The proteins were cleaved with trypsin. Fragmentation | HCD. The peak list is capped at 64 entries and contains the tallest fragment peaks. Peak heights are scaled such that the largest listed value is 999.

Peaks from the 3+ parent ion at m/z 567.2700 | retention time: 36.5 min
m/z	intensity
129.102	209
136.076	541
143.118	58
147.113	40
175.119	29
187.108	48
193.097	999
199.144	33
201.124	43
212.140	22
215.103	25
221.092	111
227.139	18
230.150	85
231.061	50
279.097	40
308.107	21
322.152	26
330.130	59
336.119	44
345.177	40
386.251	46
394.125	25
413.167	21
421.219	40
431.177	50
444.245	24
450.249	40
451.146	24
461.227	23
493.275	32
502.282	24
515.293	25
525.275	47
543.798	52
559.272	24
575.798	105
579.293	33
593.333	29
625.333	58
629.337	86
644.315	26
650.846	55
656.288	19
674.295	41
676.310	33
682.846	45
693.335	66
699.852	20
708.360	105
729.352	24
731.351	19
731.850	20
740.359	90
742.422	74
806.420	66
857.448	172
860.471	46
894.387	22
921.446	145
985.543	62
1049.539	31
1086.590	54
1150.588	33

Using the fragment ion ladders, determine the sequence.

The uncharged mass of the precursor at m/z 567.2700 (3+) is 1698.788 Da.

y series, reading in from the C-terminus, initial value water plus a proton (19.018):
y1 147.113: +128.095 = K
y3 450.249: +303.136 = a mass that would fit M(+15.99) + R
y4 579.293: +129.044 = E
y5 693.335: +114.042 = N
y6 806.420: +113.085 = L/I
y7 921.446: +115.026 = D
y8 1049.539: +128.093 = K
y9 1150.588: +101.049 = T
The last y ion falls 549.21 short of MH+, which corresponds to a gap that this step does not resolve

b ions in order from the N-terminus, measured from a proton (1.007):
b2 221.092: +220.085 = a mass that would fit G + Y
b3 336.119: +115.027 = D
b4 451.146: +115.027 = D
b(n) 894.387: +443.241 = a gap that this step does not resolve

The complement of y 1150.588 lies 99.07 from b 451.146: V

Sequence with mass gaps: (220.085 Da)DDVTKDLNE(303.136 Da)K. Each L may be isoleucine.

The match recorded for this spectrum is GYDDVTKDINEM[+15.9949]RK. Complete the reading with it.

Gap 220.085 -> GY (220.085)
Gap 303.136 -> M[+15.9949]R (303.137)
The whole peptide comes to 1698.788 Da, against 1698.788 measured.

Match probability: 99%
Identified fragments:
129.102,y_1-H2O
136.076,Y immonium
147.113,y_1
187.108,DV-CO internal
193.097,a_2
201.124,VT internal
212.140,TK-H2O internal
215.103,DV internal
221.092,b_2
230.150,TK internal
231.061,DD internal
279.097,YD internal
330.130,DDV internal
336.119,b_3
345.177,TKD internal
386.251,y_3-CH4SO
394.125,YDD internal
431.177,DDVT internal
444.245,DVTK internal
450.249,y_3
451.146,b_4
461.227,y_7 2+
493.275,y_8-CH4SO 2+
515.293,y_4-CH4SO
525.275,y_8 2+
543.798,y_9-CH4SO 2+
575.798,y_9 2+
579.293,y_4
593.333,y_10-CH4SO 2+
625.333,y_10 2+
629.337,y_5-CH4SO
650.846,y_11-CH4SO 2+
676.310,y_5-NH3
682.846,y_11 2+
693.335,y_5
708.360,y_12-CH4SO 2+
731.351,y_12-H2O 2+
731.850,y_12-NH3 2+
740.359,y_12 2+
742.422,y_6-CH4SO
806.420,y_6
857.448,y_7-CH4SO
894.387,b_8
921.446,y_7
985.543,y_8-CH4SO
1049.539,y_8
1086.590,y_9-CH4SO
1150.588,y_9